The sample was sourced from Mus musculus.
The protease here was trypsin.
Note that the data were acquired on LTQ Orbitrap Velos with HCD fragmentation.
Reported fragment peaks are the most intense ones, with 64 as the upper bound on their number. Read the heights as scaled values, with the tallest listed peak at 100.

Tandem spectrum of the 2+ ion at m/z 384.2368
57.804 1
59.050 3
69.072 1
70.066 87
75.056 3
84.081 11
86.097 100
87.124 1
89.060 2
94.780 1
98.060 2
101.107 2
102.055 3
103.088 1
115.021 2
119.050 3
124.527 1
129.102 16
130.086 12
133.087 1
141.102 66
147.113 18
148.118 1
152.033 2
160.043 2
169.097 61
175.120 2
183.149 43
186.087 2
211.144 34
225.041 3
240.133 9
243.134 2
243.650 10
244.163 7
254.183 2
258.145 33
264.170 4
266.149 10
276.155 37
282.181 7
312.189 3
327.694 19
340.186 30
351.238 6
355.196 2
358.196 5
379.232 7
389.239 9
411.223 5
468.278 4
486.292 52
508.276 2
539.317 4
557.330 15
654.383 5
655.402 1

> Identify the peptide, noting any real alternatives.
LPAPIEK (prob. 99%)

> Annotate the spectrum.
70.066 immonium P; 84.081 immonium K-NH3; 86.097 immonium L/I; 101.107 immonium K; 102.055 immonium E; 129.102 y1-H2O; 130.086 y1-NH3; 141.102 int(PA-CO); 147.113 y1; 169.097 int(PA); 183.149 a2; 211.144 b2; 243.134 int(IE); 243.650 y4^2; 254.183 a3; 258.145 y2-H2O; 264.170 b3-H2O; 266.149 int(PAP); 276.155 y2; 282.181 b3; 327.694 y6^2; 340.186 int(PIE); 351.238 a4; 379.232 b4; 389.239 y3; 411.223 int(APIE); 468.278 y4-H2O; 486.292 y4; 508.276 int(PAPIE); 539.317 y5-H2O; 557.330 y5; 654.383 y6

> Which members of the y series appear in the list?
y1, y2, y3, y4, y5 and y6.

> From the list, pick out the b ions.
b2, b3 and b4.

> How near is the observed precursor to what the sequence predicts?
Calculated m/z: 384.2367; error: +0.2 ppm.